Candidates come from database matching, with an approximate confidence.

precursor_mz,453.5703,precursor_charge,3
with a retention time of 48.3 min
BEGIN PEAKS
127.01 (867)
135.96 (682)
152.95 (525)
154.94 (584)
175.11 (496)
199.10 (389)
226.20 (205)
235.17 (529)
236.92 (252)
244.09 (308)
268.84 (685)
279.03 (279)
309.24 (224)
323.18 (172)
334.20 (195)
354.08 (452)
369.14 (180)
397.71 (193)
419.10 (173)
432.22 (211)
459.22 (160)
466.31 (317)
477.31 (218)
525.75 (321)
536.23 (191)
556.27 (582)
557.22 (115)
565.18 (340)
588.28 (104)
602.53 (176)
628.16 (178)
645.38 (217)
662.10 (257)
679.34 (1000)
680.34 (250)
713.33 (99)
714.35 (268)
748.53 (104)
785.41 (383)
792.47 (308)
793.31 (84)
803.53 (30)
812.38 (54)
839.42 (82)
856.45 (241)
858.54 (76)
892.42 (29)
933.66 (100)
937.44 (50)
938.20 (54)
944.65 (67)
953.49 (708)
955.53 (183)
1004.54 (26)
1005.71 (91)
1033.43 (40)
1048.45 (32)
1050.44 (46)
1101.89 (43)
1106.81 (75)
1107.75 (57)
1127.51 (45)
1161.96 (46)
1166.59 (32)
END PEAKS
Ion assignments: 175.11 = y(1) +R; 459.22 = y(3) +FH; 556.27 = y(4) +P; 714.35 = y(6) +AS; 785.41 = y(7) +A; 856.45 = y(8) +A; 953.49 = y(9) +P; 477.31 = y(9) 2+; 1050.44 = y(10) +P; 525.75 = y(10) 2+; 154.94 = b(2) +GP; 309.24 = b(4) +PG; 645.38 = b(8); 323.18 = b(8) 2+; 803.53 = b(10) +AS; 839.42 = y(8)-NH3; 1033.43 = y(10)-NH3; 1166.59 = b(13)-H2O; 127.01 = a(2); 557.22 = y(4) isotope
Putative peptide: GPPGPPAAASPFHR
Probability correct: 99%
Mods: none
Chemical formula: C62H91N19O16
Theoretical neutral mass: 1357.6891 Da
Explained intensity: 37%
From protein: Inter-alpha-trypsin inhibitor heavy chain H4 (ITIH4, Q3T052)
Residues: 652-665
Neutral mass: 1357.689 Da
Cleavage: one end was not made by the enzyme

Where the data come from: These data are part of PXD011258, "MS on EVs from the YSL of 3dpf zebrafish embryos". Taxon: Danio rerio. Digestion was done with trypsin. The spectra come from LTQ Orbitrap, and fragmentation was by HCD. The fragment scans are low resolution (about ±0.5 m/z).